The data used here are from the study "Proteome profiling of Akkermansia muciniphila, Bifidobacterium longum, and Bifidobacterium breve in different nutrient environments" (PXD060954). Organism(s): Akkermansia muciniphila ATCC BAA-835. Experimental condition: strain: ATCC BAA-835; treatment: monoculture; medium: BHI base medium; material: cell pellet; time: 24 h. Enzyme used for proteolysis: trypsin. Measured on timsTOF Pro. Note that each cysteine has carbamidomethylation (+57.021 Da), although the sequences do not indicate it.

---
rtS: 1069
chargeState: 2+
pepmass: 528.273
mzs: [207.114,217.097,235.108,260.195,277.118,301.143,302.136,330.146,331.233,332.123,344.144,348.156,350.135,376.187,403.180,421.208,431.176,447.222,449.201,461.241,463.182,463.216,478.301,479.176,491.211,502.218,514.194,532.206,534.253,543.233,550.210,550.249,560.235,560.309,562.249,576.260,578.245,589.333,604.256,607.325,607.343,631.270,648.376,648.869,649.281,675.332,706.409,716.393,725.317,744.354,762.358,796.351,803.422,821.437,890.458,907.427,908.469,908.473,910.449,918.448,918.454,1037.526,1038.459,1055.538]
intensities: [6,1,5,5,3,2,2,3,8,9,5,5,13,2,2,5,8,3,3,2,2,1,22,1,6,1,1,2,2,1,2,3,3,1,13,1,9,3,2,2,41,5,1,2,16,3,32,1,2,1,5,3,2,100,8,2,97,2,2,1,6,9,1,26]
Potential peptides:
* FSDVEFAIK, probability 99%
Explained intensity: 65%
Bonds covered: 7 of 8
Source protein: Meso-diaminopimelate D-dehydrogenase (Amuc_0581, B2UPE1)
Measured neutral mass: 1054.531 Da
Order not shown by the fragments: I8-K9
Assigned peaks: 207.114 a2 | 217.097 b2-18 | 235.108 b2 | 260.195 y2 | 277.118 int EF | 302.136 int SDV | 330.146 int EFA-18 | 331.233 y3 | 332.123 b3-18 | 344.144 int DVE | 348.156 int EFA | 350.135 b3 | 376.187 int VEF | 421.208 a4 | 431.176 int SDVE | 447.222 int VEFA | 449.201 b4 | 461.241 int EFAI | 478.301 y4 | 491.211 int DVEF | 550.249 a5 | 560.235 b5-18 | 578.245 b5 | 589.333 y5-18 | 607.343 y5 | 706.409 y6 | 725.317 b6 | 796.351 b7 | 803.422 y7-18 | 821.437 y7 | 890.458 y8-18 | 908.473 y8 | 1055.538 prec